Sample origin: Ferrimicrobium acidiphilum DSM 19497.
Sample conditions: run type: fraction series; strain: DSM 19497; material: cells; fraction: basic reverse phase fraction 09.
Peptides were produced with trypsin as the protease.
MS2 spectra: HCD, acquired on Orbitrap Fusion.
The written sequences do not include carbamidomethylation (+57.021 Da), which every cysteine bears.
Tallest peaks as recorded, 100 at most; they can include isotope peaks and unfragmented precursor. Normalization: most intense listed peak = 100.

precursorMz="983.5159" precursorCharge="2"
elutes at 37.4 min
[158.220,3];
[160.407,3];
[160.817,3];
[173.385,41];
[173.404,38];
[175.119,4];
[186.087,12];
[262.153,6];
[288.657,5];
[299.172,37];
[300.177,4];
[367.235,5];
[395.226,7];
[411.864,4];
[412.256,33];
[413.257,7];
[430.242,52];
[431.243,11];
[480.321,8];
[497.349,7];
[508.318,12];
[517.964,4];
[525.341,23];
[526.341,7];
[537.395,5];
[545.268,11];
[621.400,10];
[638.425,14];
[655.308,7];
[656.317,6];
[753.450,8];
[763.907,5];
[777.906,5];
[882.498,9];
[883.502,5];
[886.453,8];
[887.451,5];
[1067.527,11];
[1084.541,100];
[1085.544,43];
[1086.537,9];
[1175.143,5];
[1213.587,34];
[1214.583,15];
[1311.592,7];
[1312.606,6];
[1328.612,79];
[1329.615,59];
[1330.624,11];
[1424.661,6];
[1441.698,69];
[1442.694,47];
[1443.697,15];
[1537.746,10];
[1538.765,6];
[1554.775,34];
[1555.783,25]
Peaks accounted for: y1 175.119; y2 262.153; y4 430.242; y5 545.268; y8 886.453; y10 1084.541; y11 1213.587; y12 1328.612; y13 1441.698; y14 1554.775; b2 186.087; b3 299.172; b4 412.256; b5 525.341; b6 638.425; b7 753.450; b8 882.498; y10-NH3 1067.527; y12-NH3 1311.592; y13-NH3 1424.661; y14-NH3 1537.746; b4-NH3 395.226; b5-NH3 508.318; b6-NH3 621.400; a5 497.349; int(PTNNLD) 655.308; b3 isotope 300.177; b4 isotope 413.257; y4 isotope 431.243; b5 isotope 526.341; b8 isotope 883.502; y8 isotope 887.451; y10 isotope 1085.544; y11 isotope 1214.583; y12-NH3 isotope 1312.606; y12 isotope 1329.615; y12 2nd isotope 1330.624; y13 isotope 1442.694; y13 2nd isotope 1443.697; y14 isotope 1555.783
Hits: {"ANLLLLDEPTNNLDPASR": "high"}
Modified residues: none; Molecular formula: C84H140N24O30; Calculated mass: 1965.0167 Da; Error: +0.3 ppm; Backbone bonds with an ion: 12 of 17; Precursor neutral mass: 1965.017 Da